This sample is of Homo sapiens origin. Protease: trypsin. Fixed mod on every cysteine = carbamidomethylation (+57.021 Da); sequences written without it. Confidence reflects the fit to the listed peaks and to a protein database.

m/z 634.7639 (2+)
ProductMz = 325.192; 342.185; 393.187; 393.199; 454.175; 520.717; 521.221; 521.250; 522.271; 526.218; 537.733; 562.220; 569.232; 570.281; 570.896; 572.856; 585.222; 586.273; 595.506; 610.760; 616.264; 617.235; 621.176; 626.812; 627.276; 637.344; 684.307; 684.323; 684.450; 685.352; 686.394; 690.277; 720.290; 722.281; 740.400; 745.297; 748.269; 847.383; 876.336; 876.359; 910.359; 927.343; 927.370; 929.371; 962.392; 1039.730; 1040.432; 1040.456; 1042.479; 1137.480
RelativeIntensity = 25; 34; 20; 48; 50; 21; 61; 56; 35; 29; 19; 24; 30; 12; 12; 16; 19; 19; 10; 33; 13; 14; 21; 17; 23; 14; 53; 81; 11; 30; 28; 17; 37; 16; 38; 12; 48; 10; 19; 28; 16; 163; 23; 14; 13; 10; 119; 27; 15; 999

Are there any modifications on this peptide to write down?
Yes, the peptide carries phosphorylation on Y4.

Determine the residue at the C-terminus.
R, arginine.

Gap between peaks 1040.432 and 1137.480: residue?
The difference is 97.048, which corresponds to proline (P), residue mass 97.053.

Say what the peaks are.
{"y_3 +MSR": 393.19, "y_4 +Q": 521.25, "y_5 +Y": 684.31, "y_6 +Y[Phospho]": 927.34, "y_7 +I": 1040.43, "y_7^2": 520.72, "y_8 +P": 1137.48, "b_3 +MPI": 342.19, "b_6 +Y[Phospho]YQ": 876.34, "internal-PIY[Phospho]": 454.18, "internal-PIY[Phospho]Y": 617.24, "internal-PIY[Phospho]YQ": 745.30}

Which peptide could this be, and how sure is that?
1. MPIY[Phospho]YQMSR | 99%

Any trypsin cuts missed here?
Missed cleavages: none.

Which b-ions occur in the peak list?
b3 and b6.

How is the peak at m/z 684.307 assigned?
It is y_5 at m/z 684.307: the last 5 residues (YQMSR), charge 1+.